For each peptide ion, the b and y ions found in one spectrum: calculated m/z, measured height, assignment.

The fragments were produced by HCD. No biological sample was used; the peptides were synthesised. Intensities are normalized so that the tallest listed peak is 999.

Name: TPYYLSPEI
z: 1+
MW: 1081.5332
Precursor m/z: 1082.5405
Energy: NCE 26
|peak_mz|norm. int.|annotation|
|---:|---:|---:|
|199.108|38|b2|
|358.197|384|y3|
|362.171|252|b3|
|445.229|276|y4|
|525.234|516|b4|
|558.313|50|y5|
|638.318|562|b5|
|721.377|48|y6|
|725.350|999|b6|
|822.403|37|b7|
|884.440|36|y7|
|951.446|125|b8|
|981.493|48|y8|

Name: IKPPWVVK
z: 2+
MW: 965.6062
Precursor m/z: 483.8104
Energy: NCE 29
|peak_mz|norm. int.|annotation|
|---:|---:|---:|
|147.113|21|y1|
|242.186|93|b2|
|246.181|11|y2|
|314.694|6|y5²⁺|
|345.250|7|y3|
|363.221|229|y6²⁺|
|427.268|49|y7²⁺|
|531.329|21|y4|
|628.382|79|y5|
|721.440|3|b6|
|725.434|999|y6|
|820.508|3|b7|
|853.529|10|y7|

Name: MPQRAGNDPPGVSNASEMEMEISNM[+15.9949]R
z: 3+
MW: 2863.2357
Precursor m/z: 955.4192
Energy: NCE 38
|peak_mz|norm. int.|annotation|
|---:|---:|---:|
|175.119|87|y1|
|322.154|17|y2|
|357.159|16|b3|
|435.698|42|b8²⁺|
|436.197|43|y3|
|484.224|32|b9²⁺|
|513.260|55|b4|
|523.229|91|y4|
|532.751|14|b10²⁺|
|561.261|40|b11²⁺|
|584.297|20|b5|
|636.313|54|y5|
|641.319|18|b6|
|755.362|68|b7|
|765.356|59|y6|
|870.389|999|b8|
|896.396|58|y7|
|967.441|59|b9|
|1025.439|46|y8|
|1121.516|45|b11|
|1156.479|29|y9|
|1220.584|29|b12|
|1285.522|23|y10|
|1372.554|28|y11|

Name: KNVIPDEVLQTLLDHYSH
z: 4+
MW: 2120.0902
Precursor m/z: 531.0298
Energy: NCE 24
|peak_mz|norm. int.|annotation|
|---:|---:|---:|
|156.077|60|y1|
|243.109|27|y2|
|243.145|11|b2|
|276.679|9|b5²⁺|
|334.192|13|b6²⁺|
|342.214|66|b3|
|371.849|24|y9³⁺|
|386.175|27|y6²⁺|
|398.714|91|b7²⁺|
|406.172|8|y3|
|409.544|221|y10³⁺|
|442.566|81|y11³⁺|
|442.717|37|y7²⁺|
|448.248|93|b8²⁺|
|455.298|449|b4|
|493.241|247|y8²⁺|
|504.790|42|b9²⁺|
|543.231|20|y4|
|556.274|297|y14³⁺|
|557.270|528|y9²⁺|
|568.819|8|b10²⁺|
|593.969|9|y15³⁺|
|613.812|999|y10²⁺|
|658.258|37|y5|
|663.346|243|y11²⁺|
|667.377|122|b6|
|727.867|94|y12²⁺|
|771.342|46|y6|
|785.381|63|y13²⁺|
|796.420|506|b7|
|833.907|80|y14²⁺|
|884.426|28|y7|
|895.488|262|b8|
|985.474|46|y8|
|1008.572|17|b9|

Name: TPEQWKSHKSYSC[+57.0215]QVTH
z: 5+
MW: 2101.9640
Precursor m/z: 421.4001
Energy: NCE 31
|peak_mz|norm. int.|annotation|
|---:|---:|---:|
|129.066|22|y2²⁺|
|156.077|999|y1|
|178.600|11|y3²⁺|
|199.108|110|b2|
|242.629|3|y4²⁺|
|257.124|372|y2|
|328.150|17|b3|
|332.163|4|b8³⁺|
|356.193|177|y3|
|429.211|9|b7²⁺|
|456.209|27|b4|
|458.226|11|b11³⁺|
|484.251|28|y4|
|487.237|24|b12³⁺|
|487.902|9|y12³⁺|
|497.741|16|b8²⁺|
|540.581|13|b13³⁺|
|561.788|9|b9²⁺|
|605.304|11|b10²⁺|
|642.288|12|b5|
|686.836|13|b11²⁺|
|730.352|15|b12²⁺|
|731.349|9|y12²⁺|

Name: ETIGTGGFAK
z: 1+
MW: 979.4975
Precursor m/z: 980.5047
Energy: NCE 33
|peak_mz|norm. int.|annotation|
|---:|---:|---:|
|147.113|139|y1|
|218.150|314|y2|
|231.098|135|b2|
|365.218|331|y3|
|401.203|63|b4|
|422.240|528|y4|
|479.261|756|y5|
|502.251|41|b5|
|580.309|469|y6|
|616.294|123|b7|
|637.330|999|y7|
|750.414|383|y8|
|763.362|93|b8|
|834.399|34|b9|
|851.462|180|y9|

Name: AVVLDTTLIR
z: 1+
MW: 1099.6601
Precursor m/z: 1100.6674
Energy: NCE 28
|peak_mz|norm. int.|annotation|
|---:|---:|---:|
|171.113|15|b2|
|175.119|299|y1|
|270.181|51|b3|
|288.203|34|y2|
|383.265|26|b4|
|401.287|26|y3|
|498.292|47|b5|
|502.335|34|y4|
|599.340|43|b6|
|603.382|999|y5|
|700.388|67|b7|
|718.409|38|y6|
|813.472|75|b8|
|831.493|16|y7|
|926.556|41|b9|

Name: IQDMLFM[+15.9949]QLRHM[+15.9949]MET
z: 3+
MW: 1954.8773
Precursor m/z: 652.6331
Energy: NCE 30
|peak_mz|norm. int.|annotation|
|---:|---:|---:|
|120.066|446|y1|
|242.150|643|b2|
|357.177|257|b3|
|488.217|62|b4|
|527.184|105|y4|
|604.765|121|y9²⁺|
|664.243|78|y5|
|678.299|304|y10²⁺|
|734.841|298|y11²⁺|
|800.361|215|y12²⁺|
|820.344|161|y6|
|857.875|999|y13²⁺|
|921.904|266|y14²⁺|
|933.428|99|y7|
|1061.487|124|y8|

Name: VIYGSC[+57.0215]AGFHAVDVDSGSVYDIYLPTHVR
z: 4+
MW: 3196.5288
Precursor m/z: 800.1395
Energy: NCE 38
|peak_mz|norm. int.|annotation|
|---:|---:|---:|
|175.119|136|y1|
|213.160|301|b2|
|274.187|44|y2|
|305.177|106|y5²⁺|
|361.719|28|y6²⁺|
|376.223|12|b3|
|411.246|57|y3|
|443.251|13|y7²⁺|
|512.294|75|y4|
|609.347|999|y5|
|722.431|341|y6|
|885.494|545|y7|
|998.578|199|y8|
|1113.605|265|y9|
|1276.668|252|y10|
|1375.737|25|y11|
|1462.769|21|y12|
|1519.790|23|y13|

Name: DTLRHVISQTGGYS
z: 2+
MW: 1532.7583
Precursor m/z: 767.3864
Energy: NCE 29
|peak_mz|norm. int.|annotation|
|---:|---:|---:|
|106.050|56|y1|
|217.082|81|b2|
|269.113|178|y2|
|418.243|58|b7²⁺|
|461.759|70|b8²⁺|
|484.204|170|y5|
|486.267|109|b4|
|525.788|185|b9²⁺|
|576.312|233|b10²⁺|
|604.823|289|b11²⁺|
|623.326|149|b5|
|633.333|999|b12²⁺|
|699.294|94|y7|
|709.873|40|y13²⁺|
|714.865|268|b13²⁺|
|722.394|415|b6|
|812.378|51|y8|
|835.478|757|b7|
|922.510|136|b8|
|1050.569|209|b9|
|1208.638|49|b11|
|1265.660|191|b12|

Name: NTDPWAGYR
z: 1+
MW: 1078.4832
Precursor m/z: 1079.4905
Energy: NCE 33
|peak_mz|norm. int.|annotation|
|---:|---:|---:|
|175.119|46|y1|
|216.098|6|b2|
|331.125|7|b3|
|338.182|6|y2|
|395.204|13|y3|
|428.178|12|b4|
|466.241|15|y4|
|614.257|6|b5|
|652.320|4|y5|
|685.294|20|b6|
|742.315|9|b7|
|749.373|999|y6|
|864.400|5|y7|
|905.379|5|b8|